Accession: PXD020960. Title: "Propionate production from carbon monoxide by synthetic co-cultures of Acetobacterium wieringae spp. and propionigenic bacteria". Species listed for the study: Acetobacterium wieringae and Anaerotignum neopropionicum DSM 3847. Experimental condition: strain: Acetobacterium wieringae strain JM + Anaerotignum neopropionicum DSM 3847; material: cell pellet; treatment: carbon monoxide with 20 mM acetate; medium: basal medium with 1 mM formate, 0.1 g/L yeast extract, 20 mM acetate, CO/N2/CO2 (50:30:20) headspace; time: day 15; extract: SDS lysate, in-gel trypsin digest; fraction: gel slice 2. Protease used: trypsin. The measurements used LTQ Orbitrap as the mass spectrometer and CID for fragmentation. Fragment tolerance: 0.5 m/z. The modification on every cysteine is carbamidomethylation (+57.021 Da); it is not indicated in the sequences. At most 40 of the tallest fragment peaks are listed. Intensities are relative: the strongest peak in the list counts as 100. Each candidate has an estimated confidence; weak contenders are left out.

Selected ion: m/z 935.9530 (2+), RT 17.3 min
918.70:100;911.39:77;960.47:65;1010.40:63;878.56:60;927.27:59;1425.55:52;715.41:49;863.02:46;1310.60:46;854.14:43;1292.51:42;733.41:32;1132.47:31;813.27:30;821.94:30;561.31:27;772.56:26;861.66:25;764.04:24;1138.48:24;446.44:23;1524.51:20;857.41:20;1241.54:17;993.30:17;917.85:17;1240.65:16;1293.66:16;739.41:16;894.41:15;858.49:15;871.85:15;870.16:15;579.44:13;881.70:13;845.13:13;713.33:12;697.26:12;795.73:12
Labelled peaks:
446.44  y4
733.41  y7 +GDD
861.66  y8 +K
960.47  y9 +V
1132.47  y11 +GD
1292.51  y12 +C
715.41  y13^2 +H
772.56  y14^2 +N
821.94  y15^2 +V
878.56  y16^2 +I
579.44  b5
739.41  b6 +C
911.39  b8 +GD
1010.40  b9 +V
1138.48  b10 +K
1310.60  b12 +GD
1425.55  b13 +D
713.33  b13^2
1524.51  b14 +V
863.02  b16^2 +TV
894.41  b8-NH3
993.30  b9-NH3
561.31  y5 or b5-H2O
927.27  prec-H2O^2
1293.66  y12+i
Peptide call: DIVNHCGDVKGDDVTVK
Chance of being right: 99%
Close rivals: none close
Modified residues: only the fixed ones
Calculated monoisotopic mass: 1869.8891 Da
Error: +1.3 ppm
Bond coverage: 13 of 16
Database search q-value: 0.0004
Neutral mass: 1869.891 Da